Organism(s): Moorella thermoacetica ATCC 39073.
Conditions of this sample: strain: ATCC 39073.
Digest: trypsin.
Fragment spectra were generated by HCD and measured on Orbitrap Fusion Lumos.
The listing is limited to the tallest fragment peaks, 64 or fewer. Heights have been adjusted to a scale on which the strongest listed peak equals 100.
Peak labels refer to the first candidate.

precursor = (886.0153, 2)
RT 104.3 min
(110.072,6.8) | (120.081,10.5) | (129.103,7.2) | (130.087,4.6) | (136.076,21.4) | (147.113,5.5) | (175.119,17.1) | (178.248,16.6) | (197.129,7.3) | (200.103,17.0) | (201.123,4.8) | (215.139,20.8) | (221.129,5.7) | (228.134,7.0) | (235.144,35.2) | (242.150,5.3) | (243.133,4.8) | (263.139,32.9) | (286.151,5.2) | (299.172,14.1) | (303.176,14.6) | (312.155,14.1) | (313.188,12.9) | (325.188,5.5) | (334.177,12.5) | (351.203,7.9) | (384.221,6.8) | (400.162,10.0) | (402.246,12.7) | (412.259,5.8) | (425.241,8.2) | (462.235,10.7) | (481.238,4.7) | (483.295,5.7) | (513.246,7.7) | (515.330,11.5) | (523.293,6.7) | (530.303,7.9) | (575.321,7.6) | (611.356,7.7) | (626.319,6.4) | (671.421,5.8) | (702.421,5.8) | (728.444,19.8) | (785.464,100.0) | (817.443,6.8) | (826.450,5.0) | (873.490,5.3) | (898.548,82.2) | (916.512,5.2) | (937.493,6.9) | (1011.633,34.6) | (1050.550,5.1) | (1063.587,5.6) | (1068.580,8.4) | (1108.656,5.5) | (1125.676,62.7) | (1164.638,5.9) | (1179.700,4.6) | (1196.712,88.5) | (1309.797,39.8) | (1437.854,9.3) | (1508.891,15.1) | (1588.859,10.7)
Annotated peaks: y1+ +R (175.119); y2+ +Q (303.176); y3+ +V (402.246); y4+ +L (515.330); y6+ +GV (671.421); y7+ +G (728.444); y8+ +G (785.464); y9+ +L (898.548); y10+ +L (1011.633); y11+ +N (1125.676); y12+ +A (1196.712); y13+ +L (1309.797); y14+ +Q (1437.854); y15+ +A (1508.891); b2+ +YV (263.139); b3+ +A (334.177); b4+ +Q (462.235); b5+ +L (575.321); b8+ +ANL (873.490); y2-NH3+ (286.151); y11-NH3+ (1108.656); a2+ (235.144); int. AQ (200.103); int. NL (228.134); int. QL (242.150); int. VAQ (299.172); int. AQL (313.188); int. VAQL (412.259); immonium Y (136.076)
What it could be: {"YVAQLANLLGGGVLVQR": 0.99}
Molecular formula: C80H135N23O22
Calculated mass: 1770.0152 Da
Mass error: +0.5 ppm
Matched intensity: 73%
Backbone bonds with an ion: 14 of 16
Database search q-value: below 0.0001
Observed mass: 1770.016 Da
Residues whose order the peaks leave open: Y1-V2, G12-V13